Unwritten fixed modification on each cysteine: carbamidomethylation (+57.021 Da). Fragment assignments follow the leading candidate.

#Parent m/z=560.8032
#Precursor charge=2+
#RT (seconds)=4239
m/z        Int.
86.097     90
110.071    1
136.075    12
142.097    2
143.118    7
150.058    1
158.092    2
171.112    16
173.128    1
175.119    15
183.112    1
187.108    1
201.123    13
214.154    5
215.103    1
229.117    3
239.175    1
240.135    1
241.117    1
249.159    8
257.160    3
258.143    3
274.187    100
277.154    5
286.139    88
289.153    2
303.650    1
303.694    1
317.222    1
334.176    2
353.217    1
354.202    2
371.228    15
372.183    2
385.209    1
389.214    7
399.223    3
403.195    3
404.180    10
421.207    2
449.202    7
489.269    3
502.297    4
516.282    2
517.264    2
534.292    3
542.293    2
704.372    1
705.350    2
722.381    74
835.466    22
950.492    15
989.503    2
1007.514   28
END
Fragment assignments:
m/z 175.119: y1+
m/z 274.187: y2+
m/z 389.214: y3+
m/z 502.297: y4+
m/z 722.381: y6+
m/z 835.466: y7+
m/z 950.492: y8+
m/z 1007.514: y9+
m/z 171.112: b2+
m/z 286.139: b3+
m/z 399.223: b4+
m/z 158.092: y1-NH3+
m/z 257.160: y2-NH3+
m/z 372.183: y3-NH3+
m/z 542.293: y5-NH3+
m/z 704.372: y6-H2O+
m/z 705.350: y6-NH3+
m/z 989.503: y9-H2O+
m/z 143.118: a2+
m/z 258.143: a3+
m/z 371.228: a4+
m/z 187.108: int(DV-CO)
m/z 201.123: int(DL-CO)
m/z 215.103: int(DV)
m/z 229.117: int(DL)
m/z 249.159: int(LY-CO)
m/z 277.154: int(LY)
m/z 334.176: int(LYG)
m/z 385.209: int(GLDV)
m/z 449.202: int(GDLY)
m/z 86.097: imm. L/I
m/z 136.075: imm. Y
Sequences that fit:
#1 LGDLYGLDVR 99%
Molecular formula: C50H81N13O16 | Theoretical neutral mass: 1119.5924 Da | Explained intensity: 92% | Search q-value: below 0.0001 | Source protein: Formate acetyltransferase (pfl, Q59934) | Precursor neutral mass: 1119.592 Da

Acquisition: Organism of origin: Streptococcus mutans serotype C. Experimental condition: material: cytoplasmic membrane; medium: Terleckyj defined medium; genotype: wild type. Proteolytic enzyme: trypsin. Instrument | Q Exactive HF.